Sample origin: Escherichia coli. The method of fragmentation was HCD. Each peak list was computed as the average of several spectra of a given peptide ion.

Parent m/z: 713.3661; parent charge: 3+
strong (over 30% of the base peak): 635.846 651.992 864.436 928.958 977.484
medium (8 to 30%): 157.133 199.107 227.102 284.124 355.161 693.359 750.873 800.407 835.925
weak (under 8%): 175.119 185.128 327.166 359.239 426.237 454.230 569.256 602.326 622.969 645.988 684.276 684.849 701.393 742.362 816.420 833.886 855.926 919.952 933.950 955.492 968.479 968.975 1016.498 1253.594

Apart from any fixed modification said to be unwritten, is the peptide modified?
Affirmative: deamidation on N9.

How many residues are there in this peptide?
20 residues.

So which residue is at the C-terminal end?
Arginine, written R.

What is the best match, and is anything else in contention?
AIPEGAVDN(deam)GQLRDVNEAIR (99%)

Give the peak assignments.
175.12 y1 | 359.24 y3 | 602.33 y5 | 701.39 y6 | 816.42 y7 | 635.85 y11++ | 693.36 y12++ | 750.87 y13++ | 800.41 y14++ | 835.93 y15++ | 864.44 y16++ | 928.96 y17++ | 977.48 y18++ | 651.99 y18+++ | 185.13 b2 | 955.49 y8-NH3 | 684.85 y12-NH3++ | 742.36 y13-NH3++ | 855.93 y16-NH3++ | 919.95 y17-H2O++ | 968.48 y18-H2O++ | 968.98 y18-NH3++ | 157.13 a2 | 199.11 internal PE-CO | 227.10 internal PE | 284.12 internal PEG | 355.16 internal PEGA | 454.23 internal PEGAV | 569.26 internal PEGAVD